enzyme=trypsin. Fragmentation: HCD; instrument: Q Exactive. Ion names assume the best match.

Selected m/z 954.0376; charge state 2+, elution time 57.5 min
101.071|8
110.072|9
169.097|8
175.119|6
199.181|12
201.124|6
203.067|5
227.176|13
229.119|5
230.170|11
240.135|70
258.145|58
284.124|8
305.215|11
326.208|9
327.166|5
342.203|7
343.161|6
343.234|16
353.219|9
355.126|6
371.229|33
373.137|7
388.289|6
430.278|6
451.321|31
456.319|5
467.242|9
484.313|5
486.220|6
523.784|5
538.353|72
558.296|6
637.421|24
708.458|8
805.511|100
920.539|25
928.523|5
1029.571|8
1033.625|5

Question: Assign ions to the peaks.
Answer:
mz,ion
451.321,y1 +K[+304.2071]
538.353,y2 +S
637.421,y3 +V
708.458,y4 +A
805.511,y5 +P
920.539,y6 +D
1033.625,y7 +I
258.145,b3 +GSL
371.229,b4 +L
484.313,b5 +I
240.135,b3-H2O
353.219,b4-H2O
343.234,a4
456.319,a5
169.097,internal PA
199.181,internal LL-CO
201.124,internal SL
203.067,internal DS
227.176,internal LL
229.119,internal ID
284.124,internal DPA
342.203,internal LID
305.215,whole tag

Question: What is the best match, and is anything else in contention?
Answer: GSLLIDSSTIDPAVSK[+304.2071]
Posterior probability: 99%
Also possible: -

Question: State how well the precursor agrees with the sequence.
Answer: We calculate m/z 954.0365, so the error is +1.2 ppm.

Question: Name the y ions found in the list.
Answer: y1, y2, y3, y4, y5, y6 and y7.